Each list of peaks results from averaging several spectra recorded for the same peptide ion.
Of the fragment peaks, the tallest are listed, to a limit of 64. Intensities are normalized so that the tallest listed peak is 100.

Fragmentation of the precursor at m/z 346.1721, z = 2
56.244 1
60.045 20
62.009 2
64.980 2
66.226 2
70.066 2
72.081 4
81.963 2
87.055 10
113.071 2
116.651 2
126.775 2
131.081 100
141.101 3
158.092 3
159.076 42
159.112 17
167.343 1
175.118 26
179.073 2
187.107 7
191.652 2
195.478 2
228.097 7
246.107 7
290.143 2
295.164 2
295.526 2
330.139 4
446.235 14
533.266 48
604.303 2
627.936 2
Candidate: SASVGDR
Est. probability: 99%
Alternative assignments: none close
Formula: C26H46N10O12; Share of listed intensity explained: 88%; Order not shown by the fragments: V4-G5
Peak labels:
56.244 1 unassigned
60.045 20 a1
62.009 2 unassigned
64.980 2 unassigned
66.226 2 unassigned
70.066 2 unassigned
72.081 4 imm(V)
81.963 2 unassigned
87.055 10 unassigned
113.071 2 unassigned
116.651 2 unassigned
126.775 2 unassigned
131.081 100 a2
141.101 3 unassigned
158.092 3 y1-NH3
159.076 42 b2
159.112 17 internal-SV-CO
167.343 1 unassigned
175.118 26 y1
179.073 2 unassigned
187.107 7 internal-SV
191.652 2 unassigned
195.478 2 unassigned
228.097 7 b3-H2O
246.107 7 b3
290.143 2 y2
295.164 2 unassigned
295.526 2 unassigned
330.139 4 y3-NH3
446.235 14 y4
533.266 48 y5
604.303 2 y6
627.936 2 unassigned

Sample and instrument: The peptide ions were fragmented by HCD.